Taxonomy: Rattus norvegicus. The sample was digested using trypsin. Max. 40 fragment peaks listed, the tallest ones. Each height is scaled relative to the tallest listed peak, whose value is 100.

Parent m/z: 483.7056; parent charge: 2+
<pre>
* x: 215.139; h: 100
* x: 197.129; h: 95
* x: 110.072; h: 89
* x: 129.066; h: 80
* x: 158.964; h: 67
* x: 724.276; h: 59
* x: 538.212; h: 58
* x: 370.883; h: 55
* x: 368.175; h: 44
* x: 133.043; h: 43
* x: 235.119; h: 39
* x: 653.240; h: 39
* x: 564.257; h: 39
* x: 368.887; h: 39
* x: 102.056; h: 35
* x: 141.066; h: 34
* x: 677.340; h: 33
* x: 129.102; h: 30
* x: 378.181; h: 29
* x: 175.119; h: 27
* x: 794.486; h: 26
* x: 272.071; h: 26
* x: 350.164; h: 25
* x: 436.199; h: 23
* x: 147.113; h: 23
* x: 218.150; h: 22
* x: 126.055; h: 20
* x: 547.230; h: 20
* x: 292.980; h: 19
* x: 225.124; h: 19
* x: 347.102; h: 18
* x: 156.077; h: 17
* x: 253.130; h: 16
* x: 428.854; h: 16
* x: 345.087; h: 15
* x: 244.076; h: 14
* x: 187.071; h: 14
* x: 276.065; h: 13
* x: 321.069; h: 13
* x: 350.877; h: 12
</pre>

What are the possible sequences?
ELADC[Carbamidomethyl]C[Carbamidomethyl]AK [99%]

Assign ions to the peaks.
102.06 a1 | 129.10 y1-18 | 133.04 immonium C(cam) | 147.11 y1 | 215.14 a2 | 218.15 y2 | 225.12 b2-18 | 347.10 int ADC[Carbamidomethyl] | 378.18 y3 | 538.21 y4 | 653.24 y5 | 724.28 y6